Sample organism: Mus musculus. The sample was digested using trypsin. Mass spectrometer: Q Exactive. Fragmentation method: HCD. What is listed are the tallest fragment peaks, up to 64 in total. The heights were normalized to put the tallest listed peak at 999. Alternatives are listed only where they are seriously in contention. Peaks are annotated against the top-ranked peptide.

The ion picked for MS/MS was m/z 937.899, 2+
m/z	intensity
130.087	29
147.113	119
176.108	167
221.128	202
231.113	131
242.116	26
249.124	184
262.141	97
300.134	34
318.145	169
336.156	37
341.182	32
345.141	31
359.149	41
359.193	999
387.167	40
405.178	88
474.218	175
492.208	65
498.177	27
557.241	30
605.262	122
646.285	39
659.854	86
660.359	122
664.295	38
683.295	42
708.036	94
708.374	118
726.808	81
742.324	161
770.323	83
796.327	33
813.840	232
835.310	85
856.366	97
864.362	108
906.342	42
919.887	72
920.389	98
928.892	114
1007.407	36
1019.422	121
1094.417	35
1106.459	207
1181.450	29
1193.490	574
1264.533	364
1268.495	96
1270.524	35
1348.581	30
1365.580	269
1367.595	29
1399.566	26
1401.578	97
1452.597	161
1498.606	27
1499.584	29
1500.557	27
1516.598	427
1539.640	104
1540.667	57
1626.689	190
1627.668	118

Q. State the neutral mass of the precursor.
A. Multiplying (m/z − 1.00728) by 2 gives a neutral mass of 1873.783 Da.

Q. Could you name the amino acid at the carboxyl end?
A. Lysine [K].

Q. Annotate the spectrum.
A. {"y1": 147.11, "y2": 262.14, "y3": 359.19, "y4": 474.22, "y5": 605.26, "y6": 742.32, "y9": 1106.46, "y10": 1193.49, "y11": 1264.53, "y12": 1365.58, "y12^2": 683.30, "y13": 1452.60, "y13^2": 726.81, "y14": 1539.64, "y14^2": 770.32, "y15": 1626.69, "y15^2": 813.84, "y16^2": 864.36, "b2": 249.12, "b3": 336.16, "b9": 856.37, "b10": 1019.42, "b12": 1270.52, "b13": 1401.58, "b14": 1516.60, "y1-17": 130.09, "y3-18": 341.18, "b2-18": 231.11, "b3-18": 318.15, "b4-18": 405.18, "b5-18": 492.21, "b7-18": 664.30, "b14-18": 1498.61, "b14-17": 1499.58, "a2": 221.13, "precursor-18^2": 928.89, "internal-NHMD": 498.18}

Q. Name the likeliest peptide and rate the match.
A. {"FTSSSTASSYNHMDPDK": 0.99}

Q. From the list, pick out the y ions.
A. y1, y2, y3, y4, y5, y6, y9, y10, y11, y12, y13, y14, y15 and y16.

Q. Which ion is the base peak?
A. The signal at m/z 359.193 corresponds to y3, namely the last 3 residues (PDK), charge 1+.